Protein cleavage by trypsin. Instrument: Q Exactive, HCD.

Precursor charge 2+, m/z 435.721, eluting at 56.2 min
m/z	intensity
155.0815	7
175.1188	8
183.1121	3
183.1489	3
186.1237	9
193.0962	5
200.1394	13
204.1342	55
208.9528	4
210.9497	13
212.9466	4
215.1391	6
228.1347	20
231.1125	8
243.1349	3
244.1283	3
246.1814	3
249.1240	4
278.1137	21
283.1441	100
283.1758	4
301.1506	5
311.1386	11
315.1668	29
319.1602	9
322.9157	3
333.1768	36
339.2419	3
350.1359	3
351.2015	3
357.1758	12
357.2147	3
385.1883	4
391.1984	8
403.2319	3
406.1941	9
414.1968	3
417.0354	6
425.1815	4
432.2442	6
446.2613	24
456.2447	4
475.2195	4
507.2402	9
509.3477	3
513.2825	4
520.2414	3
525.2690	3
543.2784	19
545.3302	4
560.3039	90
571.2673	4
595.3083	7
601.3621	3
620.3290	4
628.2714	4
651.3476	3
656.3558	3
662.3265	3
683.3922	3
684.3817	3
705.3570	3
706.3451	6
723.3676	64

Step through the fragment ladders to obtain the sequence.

Precursor m/z 435.721, charge 2+, neutral mass 869.427 Da.

The y-ion series, read from the C-terminus, with a start of 19.018 (water plus a proton):
y2 204.1342: +185.1164 = a gap (could be G + K, in either order)
y3 333.1768: +129.0426 = E
y4 446.2613: +113.0845 = L/I
y5 560.3039: +114.0426 = N
y6 723.3676: +163.0637 = Y
Taking the last y ion from MH+ leaves 147.07 = F

Starting from a proton (1.007), the b series reads from the N-terminus:
b2 311.1386: +310.1313 = a gap (could be F + Y, in either order)
b3 425.1815: +114.0429 = N

These steps get as far as FYNLE[185.1164], leaving the gaps open. L = Leu or Ile.

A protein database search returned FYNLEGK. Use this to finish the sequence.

185.1164 Da is GK, whose residues add up to 185.116.
Its calculated mass is 869.428 Da, and the precursor gives 869.427.

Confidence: 99%
Interpreted peaks: 204.1342 = y2, 333.1768 = y3, 446.2613 = y4, 560.3039 = y5, 723.3676 = y6, 311.1386 = b2, 425.1815 = b3, 186.1237 = y2-H2O, 315.1668 = y3-H2O, 543.2784 = y5-NH3, 705.3570 = y6-H2O, 706.3451 = y6-NH3, 283.1441 = a2, 200.1394 = NL-CO internal, 215.1391 = LE-CO internal, 228.1347 = NL internal, 243.1349 = LE internal, 278.1137 = YN internal, 357.1758 = NLE internal, 391.1984 = YNL internal, 414.1968 = NLEG internal, 520.2414 = YNLE internal